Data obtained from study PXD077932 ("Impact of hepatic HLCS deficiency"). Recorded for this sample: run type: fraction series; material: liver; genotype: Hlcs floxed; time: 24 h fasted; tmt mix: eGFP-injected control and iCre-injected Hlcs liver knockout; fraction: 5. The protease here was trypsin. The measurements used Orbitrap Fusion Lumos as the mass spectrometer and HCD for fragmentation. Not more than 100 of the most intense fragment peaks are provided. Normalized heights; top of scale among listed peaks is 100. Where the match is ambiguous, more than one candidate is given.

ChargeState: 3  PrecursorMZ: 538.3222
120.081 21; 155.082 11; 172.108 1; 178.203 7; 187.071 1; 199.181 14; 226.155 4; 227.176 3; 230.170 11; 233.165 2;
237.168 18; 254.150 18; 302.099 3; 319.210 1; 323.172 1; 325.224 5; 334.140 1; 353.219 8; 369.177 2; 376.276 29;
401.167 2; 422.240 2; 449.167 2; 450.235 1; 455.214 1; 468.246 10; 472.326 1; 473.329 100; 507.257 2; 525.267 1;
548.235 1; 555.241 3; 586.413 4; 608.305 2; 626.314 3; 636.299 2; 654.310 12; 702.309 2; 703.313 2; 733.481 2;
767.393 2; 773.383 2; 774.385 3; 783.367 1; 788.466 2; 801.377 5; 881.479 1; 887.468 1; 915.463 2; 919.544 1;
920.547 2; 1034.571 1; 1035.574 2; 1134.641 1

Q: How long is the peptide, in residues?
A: 13 residues.

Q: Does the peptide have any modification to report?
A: Yes, it is modified: a TMT 6/10/11-plex tag on K13.

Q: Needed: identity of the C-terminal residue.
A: K = lysine.

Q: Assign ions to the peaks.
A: y1 +K[+229.1629] at 376.276; y2 +P at 473.329; y2 2+ at 237.168; y3 +L at 586.413; y4 +F at 733.481; y6 +GE at 919.544; y7 +D at 1034.571; b2 +II at 227.176; a2 at 199.181; int(PG) at 155.082; int(GE) at 187.071; int(PGV) at 254.150; int(DGE) at 302.099; int(GEF) at 334.140; int(PGVV) at 353.219; int(VDGE) at 401.167; int(DGEF) at 449.167; int(PGVVD) at 468.246; int(PGVVDG) at 525.267; Imm-F at 120.081; tag ion at 230.170

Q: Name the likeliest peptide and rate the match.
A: {"IIPGVVDGEFLPK[+229.1629]": "99%"}

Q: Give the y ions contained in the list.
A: y1, y2, y3, y4, y6 and y7.